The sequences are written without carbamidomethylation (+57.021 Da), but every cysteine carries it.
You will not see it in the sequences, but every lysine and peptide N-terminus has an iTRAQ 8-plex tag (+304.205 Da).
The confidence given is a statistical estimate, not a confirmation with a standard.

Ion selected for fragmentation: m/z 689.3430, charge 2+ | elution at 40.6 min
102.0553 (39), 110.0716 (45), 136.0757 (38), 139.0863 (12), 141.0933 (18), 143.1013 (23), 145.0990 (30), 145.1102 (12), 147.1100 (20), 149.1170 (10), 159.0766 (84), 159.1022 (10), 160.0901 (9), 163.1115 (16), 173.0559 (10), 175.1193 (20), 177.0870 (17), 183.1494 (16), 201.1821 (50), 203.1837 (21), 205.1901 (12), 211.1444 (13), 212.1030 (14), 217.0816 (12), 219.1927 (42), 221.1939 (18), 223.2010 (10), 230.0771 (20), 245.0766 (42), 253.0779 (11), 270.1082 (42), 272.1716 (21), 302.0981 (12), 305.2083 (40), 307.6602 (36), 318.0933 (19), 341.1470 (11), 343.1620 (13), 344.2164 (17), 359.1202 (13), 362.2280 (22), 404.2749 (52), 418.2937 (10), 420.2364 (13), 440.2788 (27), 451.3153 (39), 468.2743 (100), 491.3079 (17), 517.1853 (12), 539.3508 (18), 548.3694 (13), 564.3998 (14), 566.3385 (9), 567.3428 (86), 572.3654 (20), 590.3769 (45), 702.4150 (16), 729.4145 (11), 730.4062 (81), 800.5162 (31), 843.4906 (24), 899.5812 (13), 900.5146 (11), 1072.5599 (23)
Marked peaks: 102.06 [y1-18] | 136.08 [imm. Y] | 159.08 [y2-18] | 177.09 [y2] | 230.08 [internal-GGD] | 302.10 [internal-GDE] | 343.16 [internal-LGGD] | 359.12 [internal-GGDE] | 440.28 [a1] | 468.27 [b1] | 517.19 [y6-18] | 539.35 [a2] | 567.34 [b2] | 702.42 [a3] | 730.41 [b3] | 843.49 [b4] | 900.51 [b5] | 1072.56 [b7]
ID: YVYLGGDEGT [high, 99%]
Modifications: only the fixed ones | Calculated mass: 1376.6767 Da | Error: -3.8 ppm | Cleavages seen: 7 of 9 | Residues whose order the peaks leave open: G6-D7, G9-T10

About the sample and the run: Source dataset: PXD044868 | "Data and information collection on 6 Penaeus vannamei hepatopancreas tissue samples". Taxon: Penaeus vannamei. Sample details: material: hepatopancreas; treatment: white spot syndrome virus infection; time: 12 h post infection. The sample was digested using trypsin. Acquisition instrument: Q Exactive HF.